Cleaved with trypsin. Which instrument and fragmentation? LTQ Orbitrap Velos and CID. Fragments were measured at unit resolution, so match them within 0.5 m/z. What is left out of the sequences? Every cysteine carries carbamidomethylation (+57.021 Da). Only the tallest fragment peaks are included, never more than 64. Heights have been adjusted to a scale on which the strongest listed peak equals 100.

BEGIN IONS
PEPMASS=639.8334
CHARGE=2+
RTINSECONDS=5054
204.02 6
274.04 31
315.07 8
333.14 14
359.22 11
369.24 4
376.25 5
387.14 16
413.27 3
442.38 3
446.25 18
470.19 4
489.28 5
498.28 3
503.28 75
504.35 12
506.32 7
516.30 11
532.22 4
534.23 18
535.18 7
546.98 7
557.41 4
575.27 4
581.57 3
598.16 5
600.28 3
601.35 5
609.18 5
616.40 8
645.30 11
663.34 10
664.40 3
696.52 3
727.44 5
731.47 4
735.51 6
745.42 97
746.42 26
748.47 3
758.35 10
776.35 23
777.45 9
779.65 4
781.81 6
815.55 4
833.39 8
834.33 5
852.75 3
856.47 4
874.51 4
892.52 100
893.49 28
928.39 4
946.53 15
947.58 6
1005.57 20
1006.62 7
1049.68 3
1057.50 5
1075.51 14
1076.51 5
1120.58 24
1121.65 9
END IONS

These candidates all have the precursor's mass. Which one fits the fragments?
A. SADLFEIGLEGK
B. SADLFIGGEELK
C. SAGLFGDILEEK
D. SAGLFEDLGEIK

Answer: A

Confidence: 99%
Fragment assignments: {"y8": 892.52, "y7": 745.42, "y5": 503.28, "b3": 274.04, "y8+i": 893.49, "y7+i": 746.42, "y10": 1120.58, "b7": 776.35, "y9": 1005.57, "y4": 446.25, "b5": 534.23, "b4": 387.14, "b9": 946.53, "b10": 1075.51, "y3": 333.14, "y5+i": 504.35, "b5-H2O": 516.30, "a4": 359.22, "b6-H2O": 645.30, "b6": 663.34, "b7-H2O": 758.35, "y10+i": 1121.65, "b7+i": 777.45, "y6": 616.40, "y3-H2O": 315.07, "b8": 833.39, "a5": 506.32, "b5+i": 535.18, "y9+i": 1006.62, "b9+i": 947.58, "y2": 204.02, "y7-H2O": 727.44, "b10+i": 1076.51, "b8+i": 834.33, "b10-H2O": 1057.50, "b4-H2O": 369.24, "b9-H2O": 928.39, "y8-H2O": 874.51, "b6+i": 664.40}